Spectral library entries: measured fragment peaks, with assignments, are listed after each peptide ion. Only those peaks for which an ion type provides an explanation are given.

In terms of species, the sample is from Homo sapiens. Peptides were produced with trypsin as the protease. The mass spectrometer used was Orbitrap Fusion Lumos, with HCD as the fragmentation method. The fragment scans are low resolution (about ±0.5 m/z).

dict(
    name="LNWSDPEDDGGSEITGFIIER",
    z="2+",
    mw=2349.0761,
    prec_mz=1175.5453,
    peak_mz=[159.05,175.03,228.04,304.16,397.14,414.16,417.20,530.22,599.24,734.32,735.28,835.35,868.11,948.62,1164.66,1278.59,1279.65,1393.56,1394.76,1508.70,1734.81,1735.80,1849.79,1936.83],
    height=[58.7,31.7,44.8,16.8,20.0,24.4,15.1,17.1,19.7,37.9,15.7,30.5,56.6,22.0,23.4,60.0,51.8,33.8,31.4,25.3,100.0,93.6,21.9,17.5],
    ion=["imm. W","y1","b2","y2","b3-NH3","b3","y3","y4","b5-NH3","y6","y6 iso1","y7","y16++","y8","y10","y12","y12 iso1","y13","y13 iso1","y14","y16","y16 iso1","y17","y18"]
)
Reliability: secure